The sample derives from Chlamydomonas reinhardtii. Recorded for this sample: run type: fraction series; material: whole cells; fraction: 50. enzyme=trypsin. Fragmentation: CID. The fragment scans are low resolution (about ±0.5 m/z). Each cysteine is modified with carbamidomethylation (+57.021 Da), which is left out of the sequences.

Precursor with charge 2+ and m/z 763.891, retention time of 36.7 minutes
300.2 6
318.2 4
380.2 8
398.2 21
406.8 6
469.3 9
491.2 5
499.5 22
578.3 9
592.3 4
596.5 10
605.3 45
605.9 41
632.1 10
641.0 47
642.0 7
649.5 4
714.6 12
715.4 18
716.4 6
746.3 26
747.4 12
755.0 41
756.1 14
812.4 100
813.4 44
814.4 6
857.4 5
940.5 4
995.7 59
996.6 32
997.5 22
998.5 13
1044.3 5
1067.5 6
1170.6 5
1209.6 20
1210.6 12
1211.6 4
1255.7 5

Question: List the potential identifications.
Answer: VFAPDGKPHSTNTR
Probability correct: 99%

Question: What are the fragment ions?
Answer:
ion	m/z
b3-H2O	300.2
b3	318.2
y4	491.2
y9 2+	499.5
y5	578.3
y11-H2O 2+	596.5
y11 2+	605.3
y12-H2O 2+	632.1
y12 2+	641.0
y13 2+	714.6
b7 or y6	715.4
precursor-H2O 2+	755.0
y7	812.4
y7 13C	813.4
y8	940.5
y9	997.5
y9 13C	998.5
y11	1209.6
y11 13C	1210.6

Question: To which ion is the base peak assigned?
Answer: m/z 812.4 = y7; the last 7 residues (PHSTNTR), charge 1+.

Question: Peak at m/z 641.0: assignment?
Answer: m/z 641.0 is y12 2+: the last 12 residues (APDGKPHSTNTR), charge 2+.

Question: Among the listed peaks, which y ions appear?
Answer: y4, y5, y7, y8, y9, y11, y12 and y13.